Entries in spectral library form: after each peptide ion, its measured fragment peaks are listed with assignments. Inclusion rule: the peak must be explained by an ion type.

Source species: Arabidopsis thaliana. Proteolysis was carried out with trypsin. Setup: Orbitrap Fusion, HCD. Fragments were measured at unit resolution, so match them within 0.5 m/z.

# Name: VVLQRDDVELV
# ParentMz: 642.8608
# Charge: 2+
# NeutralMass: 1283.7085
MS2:
231.20; 20 "y(2)"
312.20; 2 "b(3)"
342.25; 3 "y(3)-18"
596.38; 2 "b(5)"
711.36; 2 "b(6)"
826.47; 29 "b(7)"
845.44; 3 "y(7)"
925.51; 21 "b(8)"
926.50; 10 "b(8) isotope"
973.54; 5 "y(8)"
974.53; 2 "y(8) isotope"
1026.58; 9 "a(9)"
1054.59; 100 "b(9)"
1055.64; 61 "b(9) isotope"
1068.55; 4 "y(9)-18"
1086.59; 17 "y(9)"
1087.78; 13 "y(9) isotope"
1167.65; 12 "b(10)"
Conf.: confident, 99%

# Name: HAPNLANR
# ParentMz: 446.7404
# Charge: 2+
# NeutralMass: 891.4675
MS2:
209.12; 53 "b(2)"
360.09; 2 "y(3)"
473.33; 3 "y(4)"
570.22; 2 "y(5)-17"
667.48; 9 "y(6)-17"
668.29; 3 "y(6)-17 isotope"
684.39; 100 "y(6)"
685.43; 51 "y(6) isotope"
755.38; 19 "y(7)"
Conf.: confident, 99%

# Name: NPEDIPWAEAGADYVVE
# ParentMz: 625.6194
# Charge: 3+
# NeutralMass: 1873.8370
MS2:
212.09; 11 "b(2)"
247.13; 82 "y(2)"
456.23; 55 "b(4)"
457.17; 15 "b(4) isotope"
462.29; 16 "b(8)(2+)"
552.21; 26 "b(5)-17"
562.36; 12 "b(10)(2+)"
569.25; 100 "b(5)"
570.17; 36 "b(5) isotope"
590.75; 13 "b(11)(2+)"
666.29; 15 "b(6)"
852.41; 40 "b(7)"
923.40; 55 "b(8)"
924.53; 21 "b(8) isotope"
1052.45; 16 "b(9)"
1366.56; 14 "b(13)"
1367.51; 14 "b(13) isotope"
Conf.: confident, 99%

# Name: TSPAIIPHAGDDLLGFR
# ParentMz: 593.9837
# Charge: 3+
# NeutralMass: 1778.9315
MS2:
379.18; 18 "y(3)"
492.40; 21 "y(4)"
493.46; 4 "y(4) isotope"
550.71; 35 "y(10)(2+)"
599.25; 100 "y(11)(2+)"
605.45; 14 "y(5)"
606.48; 5 "y(5) isotope"
656.01; 18 "y(12)(2+)"
712.48; 24 "y(13)(2+)"
720.42; 12 "y(6)"
721.54; 6 "y(6) isotope"
747.78; 13 "y(14)(2+)"
835.31; 4 "y(7)"
892.48; 38 "y(8)"
893.45; 15 "y(8) isotope"
963.48; 46 "y(9)"
964.52; 34 "y(9) isotope"
1100.62; 16 "y(10)"
1101.54; 10 "y(10) isotope"
1197.58; 70 "y(11)"
1198.55; 42 "y(11) isotope"
1310.60; 4 "y(12)"
Conf.: confident, 99%

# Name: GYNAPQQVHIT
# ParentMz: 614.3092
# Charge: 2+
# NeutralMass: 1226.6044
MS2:
221.00; 30 "b(2)"
290.18; 7 "y(5)-18(2+)"
299.25; 7 "y(5)(2+)"
335.16; 54 "b(3)"
352.23; 11 "y(3)-18"
370.28; 26 "y(3)"
378.24; 8 "a(4)"
406.16; 16 "b(4)"
411.80; 24 "y(7)(2+)"
447.34; 6 "y(8)(2+)"
469.41; 7 "y(4)"
579.40; 6 "y(5)-18"
597.28; 17 "y(5)"
605.63; 17 "precursor-18(2+)"
725.42; 8 "y(6)"
804.44; 9 "y(7)-18"
822.46; 100 "y(7)"
823.52; 46 "y(7) isotope"
893.48; 13 "y(8)"
1007.55; 10 "y(9)"
Conf.: confident, 99%

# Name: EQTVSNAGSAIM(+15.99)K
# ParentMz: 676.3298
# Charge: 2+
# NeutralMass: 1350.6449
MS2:
240.05; 68 "b(2)-18"
258.10; 39 "b(2)"
294.17; 25 "y(2)"
341.14; 65 "b(3)-18"
359.12; 22 "b(3)"
440.27; 20 "b(4)-18"
622.35; 38 "y(6)"
667.29; 21 "precursor-18(2+)"
693.42; 35 "y(7)"
807.36; 31 "y(8)"
808.31; 18 "y(8) isotope"
894.45; 100 "y(9)"
895.40; 48 "y(9) isotope"
993.50; 29 "y(10)"
1030.49; 25 "a(11)"
1094.54; 34 "y(11)"
1095.53; 23 "y(11) isotope"
Conf.: confident, 99%